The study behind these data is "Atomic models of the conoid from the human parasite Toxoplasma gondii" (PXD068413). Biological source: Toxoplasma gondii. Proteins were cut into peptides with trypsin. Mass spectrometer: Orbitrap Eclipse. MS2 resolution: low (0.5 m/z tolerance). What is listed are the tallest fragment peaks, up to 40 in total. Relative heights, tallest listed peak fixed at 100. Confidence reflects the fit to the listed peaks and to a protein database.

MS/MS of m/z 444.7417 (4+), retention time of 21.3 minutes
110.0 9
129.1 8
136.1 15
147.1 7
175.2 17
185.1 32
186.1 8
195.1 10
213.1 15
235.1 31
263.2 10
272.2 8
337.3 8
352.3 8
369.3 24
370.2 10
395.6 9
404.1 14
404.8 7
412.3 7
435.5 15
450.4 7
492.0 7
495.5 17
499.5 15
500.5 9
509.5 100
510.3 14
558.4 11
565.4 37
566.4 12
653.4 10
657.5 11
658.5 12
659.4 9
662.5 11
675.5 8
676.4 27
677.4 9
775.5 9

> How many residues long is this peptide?
The peptide is 17 residues long.

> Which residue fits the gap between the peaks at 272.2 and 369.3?
Peak-to-peak difference 97.1; matches proline (P), residue mass 97.1.

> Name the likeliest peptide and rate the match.
GHHSPHPGPLPPPVPPR (prob. 99%)

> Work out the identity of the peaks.
110.0 = imm. H; 175.2 = y1; 185.1 = y3 2+; 195.1 = b2; 235.1 = y4 2+; 272.2 = y2; 352.3 = y3-NH3; 369.3 = y3; 450.4 = y4-H2O; 509.5 = b10 2+; 565.4 = y5; 566.4 = y5 isotope; 653.4 = b6; 662.5 = y6

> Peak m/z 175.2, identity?
Ion y1 is the peak at m/z 175.2: the last residue (R), charge 1+.

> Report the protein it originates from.
Transmembrane protein (TGME49_247520, A0A125YZ28), residues 109 to 125.

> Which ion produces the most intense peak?
At m/z 509.5: b10 2+, corresponding to the first 10 residues (GHHSPHPGPL), charge 2+.